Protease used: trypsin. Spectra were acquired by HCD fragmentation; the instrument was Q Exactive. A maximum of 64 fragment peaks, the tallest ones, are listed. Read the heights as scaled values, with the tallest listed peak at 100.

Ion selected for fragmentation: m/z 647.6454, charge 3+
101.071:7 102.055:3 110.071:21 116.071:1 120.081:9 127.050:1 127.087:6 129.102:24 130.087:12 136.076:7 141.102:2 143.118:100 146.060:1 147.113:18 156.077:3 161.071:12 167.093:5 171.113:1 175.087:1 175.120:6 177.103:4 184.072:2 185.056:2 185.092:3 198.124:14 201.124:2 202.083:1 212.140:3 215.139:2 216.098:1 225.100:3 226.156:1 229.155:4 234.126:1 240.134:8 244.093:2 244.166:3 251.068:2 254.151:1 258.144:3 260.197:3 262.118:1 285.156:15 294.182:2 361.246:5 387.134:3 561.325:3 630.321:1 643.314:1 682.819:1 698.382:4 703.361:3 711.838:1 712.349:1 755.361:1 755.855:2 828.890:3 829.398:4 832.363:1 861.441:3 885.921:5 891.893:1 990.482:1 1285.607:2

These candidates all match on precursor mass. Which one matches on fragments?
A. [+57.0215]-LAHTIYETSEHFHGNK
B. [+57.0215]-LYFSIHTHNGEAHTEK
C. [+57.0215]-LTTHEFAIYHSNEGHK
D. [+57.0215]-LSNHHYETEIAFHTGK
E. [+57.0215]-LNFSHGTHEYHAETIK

[+57.0215]-LNFSHGTHEYHAETIK, choice E.

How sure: highly likely, 85%
Interpreted peaks: 143.118 a1; 129.102 y1-H2O; 110.071 imm(H); 147.113 y1; 285.156 b2; 130.087 y1-NH3; 120.081 imm(F); 136.076 imm(Y); 885.921 y15++; 361.246 y3; 698.382 y6; 829.398 y14++ isotope; 828.890 y14++; 861.441 y7; 102.055 imm(E); 260.197 y2; 561.325 y5; 225.100 internal-SH; 1285.607 y11; 215.139 internal-TI; 262.118 internal-NF; 171.113 b1; 990.482 y8; 643.314 y11++; 832.363 b14-H2O++; 755.361 y13++; 711.838 y12++; 234.126 internal-NF-CO